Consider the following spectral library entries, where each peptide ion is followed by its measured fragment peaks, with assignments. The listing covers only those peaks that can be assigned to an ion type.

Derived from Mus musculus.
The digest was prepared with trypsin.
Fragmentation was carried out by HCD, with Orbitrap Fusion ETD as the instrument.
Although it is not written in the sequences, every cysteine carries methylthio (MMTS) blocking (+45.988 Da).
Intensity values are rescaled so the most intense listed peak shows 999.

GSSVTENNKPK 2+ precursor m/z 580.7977
1016.536 | 85 y9
929.509 | 164 y8
830.438 | 999 y7
813.413 | 190 y7-17
812.429 | 58 y7-18
729.390 | 270 y6
711.380 | 38 y6-18
600.347 | 232 y5
583.322 | 50 y5-17
572.292 | 94 p-17^2
571.796 | 57 p-18^2
508.773 | 89 y9^2
499.767 | 80 y9-18^2
486.303 | 50 y4
465.256 | 72 y8^2
459.183 | 62 TENN internal
415.722 | 108 y7^2
372.261 | 77 y3
357.188 | 93 NNK internal
345.139 | 46 TEN internal
313.151 | 111 b4-18
244.165 | 283 y2
243.145 | 58 NK internal
232.093 | 60 b3
231.097 | 52 TE internal
229.092 | 45 NN internal
226.155 | 50 y2-18
214.082 | 333 b3-18
201.124 | 47 VT internal
187.107 | 53 SV internal
173.128 | 48 VT-28 internal
159.112 | 174 SV-28 internal
147.112 | 158 y1
145.060 | 56 b2
130.086 | 64 y1-17
129.102 | 246 y1-18
ID confidence: secure